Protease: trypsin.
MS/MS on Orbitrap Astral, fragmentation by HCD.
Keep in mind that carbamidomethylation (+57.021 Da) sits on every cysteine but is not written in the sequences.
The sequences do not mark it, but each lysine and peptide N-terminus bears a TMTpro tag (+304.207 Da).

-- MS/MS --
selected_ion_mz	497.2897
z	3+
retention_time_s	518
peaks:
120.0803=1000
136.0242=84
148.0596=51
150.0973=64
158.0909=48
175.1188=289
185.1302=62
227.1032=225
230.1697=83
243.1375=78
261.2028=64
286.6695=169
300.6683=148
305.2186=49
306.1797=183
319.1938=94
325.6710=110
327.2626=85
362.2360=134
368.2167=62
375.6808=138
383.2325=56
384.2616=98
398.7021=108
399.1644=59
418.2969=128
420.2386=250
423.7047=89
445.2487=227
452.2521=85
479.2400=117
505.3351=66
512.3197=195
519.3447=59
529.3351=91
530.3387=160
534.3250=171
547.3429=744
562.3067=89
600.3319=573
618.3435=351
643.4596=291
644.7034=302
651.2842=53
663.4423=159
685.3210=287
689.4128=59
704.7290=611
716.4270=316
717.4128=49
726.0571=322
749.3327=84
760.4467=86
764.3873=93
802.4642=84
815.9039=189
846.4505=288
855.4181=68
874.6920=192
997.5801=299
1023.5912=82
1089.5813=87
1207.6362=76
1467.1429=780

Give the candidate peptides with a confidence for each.
LEVNEAELLR, 0.99

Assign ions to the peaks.
  175.12 y1+
  530.34 y4+
  418.30 b1+
  547.34 b2+
  760.45 b4+
  1089.58 b7+
  158.09 y1-NH3+
  384.26 y3-NH3+
  512.32 y4-H2O+
  529.34 b2-H2O+
  519.34 a2+